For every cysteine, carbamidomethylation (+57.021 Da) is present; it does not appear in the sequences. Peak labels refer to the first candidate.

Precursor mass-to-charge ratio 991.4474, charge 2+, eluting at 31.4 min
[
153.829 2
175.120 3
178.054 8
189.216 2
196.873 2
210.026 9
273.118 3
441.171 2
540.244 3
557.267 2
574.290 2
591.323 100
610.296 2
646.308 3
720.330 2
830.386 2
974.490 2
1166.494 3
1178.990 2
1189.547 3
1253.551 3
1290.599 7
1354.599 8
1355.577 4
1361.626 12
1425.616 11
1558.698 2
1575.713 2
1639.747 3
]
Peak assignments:
y(13)-CH4SO 1361.626
y(13) 1425.616
y(12) 1354.599
y(12)-CH4SO 1290.599
y(11) 1253.551
y(11)-CH4SO 1189.547
y(1) 175.120
b(3) 273.118
b(7)-NH3 540.244
y(10) 1166.494
y(6) 720.330
b(6)-NH3 441.171
b(8)-H2O 610.296
b(7) 557.267
Rank 1: ASNAGGVATSGLEM(ox)SQNSER
Assignment confidence: high
Not ruled out: -
Modified residues: oxidation on M14 | Share of listed intensity explained: 31% | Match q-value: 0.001 | Neutral mass: 1980.880 Da | Residues whose order the peaks leave open: A1-N3, A4-V7, G11-M14, S15-E19

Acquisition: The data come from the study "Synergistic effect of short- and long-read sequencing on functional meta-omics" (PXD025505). Sample details: organism: human gut metagenome; material: feces; clinical group: healthy; extract: protein fraction from sequential DNA/RNA/protein extraction, in-gel tryptic digest. Digested with trypsin. Mass spectrometer: Q Exactive HF.